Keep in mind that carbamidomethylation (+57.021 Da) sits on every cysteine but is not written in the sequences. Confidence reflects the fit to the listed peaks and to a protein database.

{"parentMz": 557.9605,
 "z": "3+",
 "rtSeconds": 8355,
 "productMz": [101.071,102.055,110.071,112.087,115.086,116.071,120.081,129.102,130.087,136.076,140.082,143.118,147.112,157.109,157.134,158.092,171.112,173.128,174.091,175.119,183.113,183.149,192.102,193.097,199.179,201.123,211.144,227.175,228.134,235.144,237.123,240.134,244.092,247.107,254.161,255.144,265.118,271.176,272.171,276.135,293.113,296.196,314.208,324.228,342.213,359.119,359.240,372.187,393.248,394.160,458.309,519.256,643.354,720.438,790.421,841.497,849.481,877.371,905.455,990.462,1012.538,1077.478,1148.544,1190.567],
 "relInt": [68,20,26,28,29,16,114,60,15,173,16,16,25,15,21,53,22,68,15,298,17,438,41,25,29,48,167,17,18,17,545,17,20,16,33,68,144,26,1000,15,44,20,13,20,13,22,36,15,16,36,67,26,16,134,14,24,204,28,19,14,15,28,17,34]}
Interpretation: PILSLNEDFQKDPR, 0.99
PTMs: none
Chemical formula: C74H118N20O24
Error: -1.9 ppm
Backbone bonds with an ion: 8 of 13
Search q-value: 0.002
Protein's organism: Bordetella bronchiseptica
Neutral mass: 1670.860 Da
Order taken from the database: P1-I2, S4-L5, N6-E7, Q10-D12
Fragment assignments: 101.071 = Imm-Q; 102.055 = Imm-E; 112.087 = Imm-R-NH3; 120.081 = Imm-F; 157.109 = y1-H2O; 158.092 = y1-NH3; 173.128 = LS-CO internal; 175.119 = y1; 183.113 = LS-H2O internal; 183.149 = a2; 199.179 = IL-CO internal; 201.123 = LS internal; 211.144 = b2; 227.175 = IL internal; 228.134 = LN internal; 244.092 = NE internal; 254.161 = y2-H2O; 255.144 = y2-NH3; 272.171 = y2; 276.135 = FQ internal; 296.196 = ILS-H2O internal; 314.208 = ILS internal; 324.228 = b3; 359.119 = NED internal; 372.187 = QKD internal; 393.248 = b4-H2O; 519.256 = DFQK internal; 643.354 = y5; 790.421 = y6; 905.455 = y7; 1148.544 = y9

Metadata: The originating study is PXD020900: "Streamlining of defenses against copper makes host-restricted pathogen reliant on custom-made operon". The analysed material came from Bordetella bronchiseptica. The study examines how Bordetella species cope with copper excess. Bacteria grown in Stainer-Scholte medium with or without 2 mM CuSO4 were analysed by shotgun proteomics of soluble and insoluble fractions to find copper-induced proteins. Sample details: material: cells; medium: Stainer-Scholte medium. The proteins had been digested by trypsin. Instrument used: Q Exactive.